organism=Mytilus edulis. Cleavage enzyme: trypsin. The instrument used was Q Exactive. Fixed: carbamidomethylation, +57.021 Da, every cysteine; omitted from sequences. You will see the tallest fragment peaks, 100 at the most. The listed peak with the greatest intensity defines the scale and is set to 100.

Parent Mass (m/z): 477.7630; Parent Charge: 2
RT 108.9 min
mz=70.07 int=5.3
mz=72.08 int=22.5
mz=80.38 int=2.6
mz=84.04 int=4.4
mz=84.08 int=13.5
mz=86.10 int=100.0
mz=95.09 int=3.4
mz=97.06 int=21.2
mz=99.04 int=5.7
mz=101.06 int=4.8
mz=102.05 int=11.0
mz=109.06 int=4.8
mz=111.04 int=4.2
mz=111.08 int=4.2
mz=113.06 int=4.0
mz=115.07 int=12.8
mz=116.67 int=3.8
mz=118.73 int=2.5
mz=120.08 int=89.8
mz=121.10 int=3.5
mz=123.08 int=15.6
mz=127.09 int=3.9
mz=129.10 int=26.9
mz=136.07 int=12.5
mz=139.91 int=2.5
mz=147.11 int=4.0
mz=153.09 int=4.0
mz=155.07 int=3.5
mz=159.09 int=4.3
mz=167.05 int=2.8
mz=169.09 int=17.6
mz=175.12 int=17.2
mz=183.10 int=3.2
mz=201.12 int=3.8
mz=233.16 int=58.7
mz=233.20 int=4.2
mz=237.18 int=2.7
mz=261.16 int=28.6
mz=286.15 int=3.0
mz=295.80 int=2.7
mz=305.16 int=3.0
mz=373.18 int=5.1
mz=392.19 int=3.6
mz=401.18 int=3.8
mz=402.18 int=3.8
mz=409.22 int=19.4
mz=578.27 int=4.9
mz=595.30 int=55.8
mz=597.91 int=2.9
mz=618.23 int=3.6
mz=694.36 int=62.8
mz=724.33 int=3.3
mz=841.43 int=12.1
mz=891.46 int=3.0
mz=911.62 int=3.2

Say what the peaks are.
{"175.12": "y1", "409.22": "y3", "595.30": "y4", "694.36": "y5", "841.43": "y6", "261.16": "b2", "305.16": "y2-NH3", "392.19": "y3-NH3", "578.27": "y4-NH3", "233.16": "a2", "286.15": "internal-VW", "72.08": "imm V", "86.10": "imm L/I", "120.08": "imm F", "159.09": "imm W"}

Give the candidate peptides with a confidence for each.
LFVWSFR
Assignment confidence: near certain